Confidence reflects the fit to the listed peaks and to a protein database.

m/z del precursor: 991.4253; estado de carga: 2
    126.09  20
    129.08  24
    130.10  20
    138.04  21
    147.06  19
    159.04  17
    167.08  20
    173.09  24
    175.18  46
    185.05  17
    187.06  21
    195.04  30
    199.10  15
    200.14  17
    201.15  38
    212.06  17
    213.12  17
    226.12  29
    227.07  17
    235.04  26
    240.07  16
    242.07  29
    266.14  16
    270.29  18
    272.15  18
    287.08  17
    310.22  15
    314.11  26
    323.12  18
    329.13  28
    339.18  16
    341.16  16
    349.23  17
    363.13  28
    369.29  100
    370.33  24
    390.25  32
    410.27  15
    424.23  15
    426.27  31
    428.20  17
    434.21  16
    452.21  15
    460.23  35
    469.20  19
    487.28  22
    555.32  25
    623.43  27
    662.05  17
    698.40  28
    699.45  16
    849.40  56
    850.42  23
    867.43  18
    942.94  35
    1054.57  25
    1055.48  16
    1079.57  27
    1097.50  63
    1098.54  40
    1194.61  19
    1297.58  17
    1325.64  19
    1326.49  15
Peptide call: MSLQVMDTEPEGQS(ph)PPR
Estimated confidence: 0.85
Could also be: MSLQVMDT(ph)EPEGQSPPR [0.15]
Mods: phosphorylation on S14 | Elemental formula: C78H129N22O32PS2 | Calculated mass: 1980.8322 Da | Mass error: +1.9 ppm | Intensity explained: 29% | Protein match: Phospholipid phosphatase-related protein type 4 (Plppr4, Q7TME0) | Taxon: Mus musculus | Measured neutral mass: 1980.836 Da | Stretches of unproven order: M1-Q4, V5-S14
Assignments under the best match:
175.18  y1
272.15  y2
369.29  y3
460.23  b4
623.43  y6-H3PO4
849.40  y8-H3PO4
1079.57  y10-H3PO4
1194.61  y11-H3PO4
1325.64  y12-H3PO4
201.15  b2-H2O
314.11  b3-H2O
370.33  y3 iso1
1326.49  y12-H3PO4 iso1

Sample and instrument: This one is from Mus musculus. Acquisition was done on Orbitrap Fusion Lumos. Fragment m/z values are accurate only to about 0.5.